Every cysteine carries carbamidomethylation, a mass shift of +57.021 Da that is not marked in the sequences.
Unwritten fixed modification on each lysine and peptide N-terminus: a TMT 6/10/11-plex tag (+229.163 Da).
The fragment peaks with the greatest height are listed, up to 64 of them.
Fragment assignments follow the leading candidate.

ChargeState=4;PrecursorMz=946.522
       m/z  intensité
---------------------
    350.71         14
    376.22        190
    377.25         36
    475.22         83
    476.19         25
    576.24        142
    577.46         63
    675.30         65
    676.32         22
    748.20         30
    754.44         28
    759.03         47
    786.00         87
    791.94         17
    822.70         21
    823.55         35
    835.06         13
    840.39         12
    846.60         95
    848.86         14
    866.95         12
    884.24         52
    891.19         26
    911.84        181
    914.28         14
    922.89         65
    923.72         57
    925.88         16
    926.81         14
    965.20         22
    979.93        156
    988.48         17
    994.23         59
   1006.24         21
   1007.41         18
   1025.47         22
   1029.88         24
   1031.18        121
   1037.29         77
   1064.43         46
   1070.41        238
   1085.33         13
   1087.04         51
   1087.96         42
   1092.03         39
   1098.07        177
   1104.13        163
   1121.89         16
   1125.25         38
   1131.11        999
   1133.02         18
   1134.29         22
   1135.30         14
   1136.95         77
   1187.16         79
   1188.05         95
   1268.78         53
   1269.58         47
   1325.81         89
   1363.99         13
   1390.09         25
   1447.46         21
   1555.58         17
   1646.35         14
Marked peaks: y1 +K = 376.22 | y2 +V = 475.22 | y3 +T = 576.24 | y4 +V = 675.30 | y17^2 = 1070.41 | b9^2 = 759.03 | b12^2 +QSL = 922.89 | b13^2 +L = 979.93 | b14^2 +T = 1029.88 | b15^2 +N = 1087.04 | b16^2 +S = 1131.11 | b17^2 +I = 1187.16 | b18^2 +Y = 1268.78 | y1 iso1 = 377.25 | y2 iso1 = 476.19 | y4 iso1 = 676.32
Call: LKPEDFDNVQSLLTNSIYLQDSEVTVK
Probability: 99%
Mods: only the fixed ones
Formula: C161[13C]12H279N36[15N]3O54
Calculated monoisotopic mass: 3782.0598 Da
Bond coverage: 13 of 26
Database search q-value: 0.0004
From protein: Metallophosphoesterase MPPED2 (Mpped2, Q9CZJ0)
Position in protein: 144-170
Taxon: Mus musculus
Precursor neutral mass: 3782.059 Da
Order not shown by the fragments: L1-V9, S11-L12, L19-E23

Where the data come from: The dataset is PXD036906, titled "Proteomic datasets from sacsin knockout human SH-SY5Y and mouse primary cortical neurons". This one is from Mus musculus. For digestion, trypsin was used. Fragmentation mode: CID. Expect fragment mass errors of up to 0.5 m/z.